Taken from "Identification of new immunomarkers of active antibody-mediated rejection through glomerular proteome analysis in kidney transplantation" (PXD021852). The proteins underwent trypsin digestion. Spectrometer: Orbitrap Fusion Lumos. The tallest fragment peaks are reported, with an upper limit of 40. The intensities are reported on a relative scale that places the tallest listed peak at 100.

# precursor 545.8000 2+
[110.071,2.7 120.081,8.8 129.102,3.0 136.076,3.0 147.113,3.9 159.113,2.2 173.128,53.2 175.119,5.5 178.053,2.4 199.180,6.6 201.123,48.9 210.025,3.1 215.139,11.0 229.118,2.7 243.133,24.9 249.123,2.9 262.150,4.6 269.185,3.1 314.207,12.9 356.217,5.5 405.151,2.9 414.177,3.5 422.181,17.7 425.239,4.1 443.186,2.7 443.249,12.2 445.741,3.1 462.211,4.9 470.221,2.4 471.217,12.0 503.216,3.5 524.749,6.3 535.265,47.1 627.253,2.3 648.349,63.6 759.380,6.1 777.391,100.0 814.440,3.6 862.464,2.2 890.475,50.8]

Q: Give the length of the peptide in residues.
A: Peptide length = 9 residues.

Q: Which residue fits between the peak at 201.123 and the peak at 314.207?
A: The step is 113.084; leucine or isoleucine (L/I) has residue mass 113.084 and matches it.

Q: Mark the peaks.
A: 175.119 = y1; 262.150 = y2; 422.181 = y3; 535.265 = y4; 648.349 = y5; 777.391 = y6; 890.475 = y7; 445.741 = y7^2; 201.123 = b2; 314.207 = b3; 443.249 = b4; 405.151 = y3-NH3; 759.380 = y6-H2O; 425.239 = b4-H2O; 173.128 = a2; 215.139 = int(IE-CO); 243.133 = int(IE); 356.217 = int(LIE)

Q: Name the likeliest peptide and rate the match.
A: SLIEIIC[+57.0215]SR (prob. 0.99)

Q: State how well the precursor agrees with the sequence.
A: The theoretical m/z is 545.7999, which gives an error of +0.2 ppm.